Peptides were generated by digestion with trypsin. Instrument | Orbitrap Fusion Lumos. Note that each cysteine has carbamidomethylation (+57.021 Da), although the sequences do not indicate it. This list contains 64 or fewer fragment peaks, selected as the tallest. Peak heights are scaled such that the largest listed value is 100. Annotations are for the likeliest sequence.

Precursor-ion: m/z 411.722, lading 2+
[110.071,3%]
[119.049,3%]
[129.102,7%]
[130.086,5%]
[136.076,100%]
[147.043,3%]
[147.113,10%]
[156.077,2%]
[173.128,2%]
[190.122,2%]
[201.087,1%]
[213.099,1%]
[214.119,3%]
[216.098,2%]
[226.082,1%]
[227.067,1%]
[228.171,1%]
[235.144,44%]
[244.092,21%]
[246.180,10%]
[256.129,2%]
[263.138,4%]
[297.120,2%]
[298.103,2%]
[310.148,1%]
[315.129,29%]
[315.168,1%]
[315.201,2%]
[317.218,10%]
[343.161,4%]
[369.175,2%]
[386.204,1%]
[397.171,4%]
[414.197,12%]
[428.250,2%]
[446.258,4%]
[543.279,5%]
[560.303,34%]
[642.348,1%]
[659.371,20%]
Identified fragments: 147.113 (y1) | 246.180 (y2) | 317.218 (y3) | 446.258 (y4) | 560.303 (y5) | 659.371 (y6) | 263.138 (b2) | 129.102 (y1-H2O) | 130.086 (y1-NH3) | 228.171 (y2-H2O) | 428.250 (y4-H2O) | 543.279 (y5-NH3) | 642.348 (y6-NH3) | 235.144 (a2) | 201.087 (int EA) | 214.119 (int VN) | 216.098 (int NE-CO) | 226.082 (int NE-H2O) | 244.092 (int NE) | 297.120 (int NEA-H2O) | 315.129 (int NEA) | 343.161 (int VNE) | 414.197 (int VNEA) | 136.076 (imm(Y))
Candidates:
  YVNEAVK - 0.99
Mods: none
Explained intensity: 91%
Bonds covered: 6 of 6
Residues the ladder does not order: none